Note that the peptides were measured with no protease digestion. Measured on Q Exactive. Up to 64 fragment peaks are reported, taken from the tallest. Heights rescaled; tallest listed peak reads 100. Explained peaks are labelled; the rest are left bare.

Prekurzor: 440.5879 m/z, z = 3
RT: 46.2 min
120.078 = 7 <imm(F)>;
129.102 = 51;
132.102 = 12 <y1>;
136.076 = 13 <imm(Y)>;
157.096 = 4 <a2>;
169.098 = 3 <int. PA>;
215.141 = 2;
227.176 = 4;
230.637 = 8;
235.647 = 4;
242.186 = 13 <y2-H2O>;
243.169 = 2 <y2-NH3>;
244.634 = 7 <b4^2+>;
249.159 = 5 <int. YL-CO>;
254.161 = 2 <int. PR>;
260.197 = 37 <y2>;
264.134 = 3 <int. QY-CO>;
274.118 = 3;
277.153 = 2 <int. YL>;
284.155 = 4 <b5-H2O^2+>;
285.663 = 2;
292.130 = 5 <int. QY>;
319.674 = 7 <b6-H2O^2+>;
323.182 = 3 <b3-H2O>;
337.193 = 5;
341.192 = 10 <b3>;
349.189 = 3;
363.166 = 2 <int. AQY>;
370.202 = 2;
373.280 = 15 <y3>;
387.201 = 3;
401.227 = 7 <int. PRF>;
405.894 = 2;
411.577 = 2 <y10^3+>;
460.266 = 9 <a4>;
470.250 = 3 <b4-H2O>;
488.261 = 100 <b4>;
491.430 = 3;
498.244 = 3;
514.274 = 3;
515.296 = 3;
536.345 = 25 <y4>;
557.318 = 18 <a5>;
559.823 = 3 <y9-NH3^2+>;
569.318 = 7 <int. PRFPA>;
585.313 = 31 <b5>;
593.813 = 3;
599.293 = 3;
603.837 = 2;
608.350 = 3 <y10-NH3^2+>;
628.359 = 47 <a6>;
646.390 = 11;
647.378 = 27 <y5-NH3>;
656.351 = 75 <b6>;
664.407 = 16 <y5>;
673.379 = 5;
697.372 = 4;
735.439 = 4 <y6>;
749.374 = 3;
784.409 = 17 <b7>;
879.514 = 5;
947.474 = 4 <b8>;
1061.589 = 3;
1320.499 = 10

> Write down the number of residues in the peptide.
Residues: 11.

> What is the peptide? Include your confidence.
SPRFPAQYLKL [0.99]